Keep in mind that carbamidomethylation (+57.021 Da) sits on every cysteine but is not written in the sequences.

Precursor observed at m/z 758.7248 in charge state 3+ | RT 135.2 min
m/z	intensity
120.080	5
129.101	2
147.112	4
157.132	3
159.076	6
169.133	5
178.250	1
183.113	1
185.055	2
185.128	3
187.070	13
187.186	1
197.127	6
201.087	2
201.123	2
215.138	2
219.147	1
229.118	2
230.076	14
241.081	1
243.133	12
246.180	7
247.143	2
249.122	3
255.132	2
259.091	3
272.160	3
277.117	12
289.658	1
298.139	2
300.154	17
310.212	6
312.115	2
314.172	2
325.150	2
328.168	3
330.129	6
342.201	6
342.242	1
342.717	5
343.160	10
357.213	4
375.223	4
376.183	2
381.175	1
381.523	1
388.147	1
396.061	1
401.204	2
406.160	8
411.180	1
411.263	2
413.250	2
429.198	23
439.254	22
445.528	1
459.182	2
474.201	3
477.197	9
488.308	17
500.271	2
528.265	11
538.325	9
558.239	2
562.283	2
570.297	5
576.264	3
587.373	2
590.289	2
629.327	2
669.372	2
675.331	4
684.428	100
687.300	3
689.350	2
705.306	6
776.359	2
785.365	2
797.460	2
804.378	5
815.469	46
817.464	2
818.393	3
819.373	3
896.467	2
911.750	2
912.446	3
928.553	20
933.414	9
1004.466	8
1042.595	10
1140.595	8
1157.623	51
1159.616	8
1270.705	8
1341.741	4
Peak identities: F immonium at 120.080 | y1-H2O at 129.101 | y1 at 147.112 | int(AL-CO) at 157.132 | a2 at 159.076 | int(PV-CO) at 169.133 | int(AL) at 185.128 | b2 at 187.070 | int(PV) at 197.127 | int(EA) at 201.087 | int(EV-CO) at 201.123 | int(LE-CO) at 215.138 | int(VF-CO) at 219.147 | int(EV) at 229.118 | int(N[Deamidated]N) at 230.076 | int(EE-H2O) at 241.081 | int(LE) at 243.133 | y2 at 246.180 | int(VF) at 247.143 | int(FE-CO) at 249.122 | int(EE) at 259.091 | a3 at 272.160 | int(FE) at 277.117 | b3 at 300.154 | int(PVL) at 310.212 | int(ALE) at 314.172 | int(MPV) at 328.168 | int(EEA) at 330.129 | int(LEV) at 342.201 | y6++ at 342.717 | int(IN[Deamidated]N) at 343.160 | y3-H2O at 357.213 | y3 at 375.223 | int(EVF) at 376.183 | int(FEE-H2O) at 388.147 | a4 at 401.204 | int(FEE) at 406.160 | b4 at 429.198 | int(PVLE) at 439.254 | int(N[Deamidated]NIM) at 474.201 | int(FEEA) at 477.197 | y4 at 488.308 | a5 at 500.271 | b5 at 528.265 | int(PVLEV) at 538.325 | y5 at 587.373 | b6 at 675.331 | y6 at 684.428 | y7-H2O at 797.460 | b7 at 804.378 | y7 at 815.469 | y8 at 928.553 | b8 at 933.414 | b9 at 1004.466 | y9 at 1042.595 | y10-NH3 at 1140.595 | y10 at 1157.623 | y11 at 1270.705 | y12 at 1341.741
Plausible peptides: {"DALEVFEEAIN[Deamidated]NIMPVLEVK": "95%"}
Modifications: deamidation on N11 | Calculated monoisotopic mass: 2273.1501 Da | Intensity explained: 87% | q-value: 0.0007 | Neutral mass: 2273.153 Da | Order not shown by the fragments: D1-A2

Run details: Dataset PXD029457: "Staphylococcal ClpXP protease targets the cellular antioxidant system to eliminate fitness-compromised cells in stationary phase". This sample is of Staphylococcus aureus origin. Proteolytic enzyme: trypsin. Spectra were acquired on Orbitrap Fusion Lumos.